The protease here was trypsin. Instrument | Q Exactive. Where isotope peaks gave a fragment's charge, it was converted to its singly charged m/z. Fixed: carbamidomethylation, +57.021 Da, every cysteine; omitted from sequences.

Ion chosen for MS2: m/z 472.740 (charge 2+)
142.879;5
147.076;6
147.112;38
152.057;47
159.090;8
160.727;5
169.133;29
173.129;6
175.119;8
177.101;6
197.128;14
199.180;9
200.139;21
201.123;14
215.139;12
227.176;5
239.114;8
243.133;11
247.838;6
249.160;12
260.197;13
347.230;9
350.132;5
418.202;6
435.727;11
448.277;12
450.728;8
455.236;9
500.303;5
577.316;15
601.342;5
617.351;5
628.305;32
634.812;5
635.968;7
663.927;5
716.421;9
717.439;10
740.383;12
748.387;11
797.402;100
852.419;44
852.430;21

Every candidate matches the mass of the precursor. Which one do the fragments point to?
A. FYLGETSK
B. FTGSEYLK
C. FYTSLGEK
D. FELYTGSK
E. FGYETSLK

FGYETSLK, candidate E. Matched ions (b and y): 2 for A, 3 for B, 2 for C, 2 for D and 7 for E.

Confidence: confident
Labelled peaks: 147.112 = y1, 260.197 = y2, 347.230 = y3, 448.277 = y4, 577.316 = y5, 740.383 = y6, 797.402 = y7, 177.101 = a2, 350.132 = internal-GYE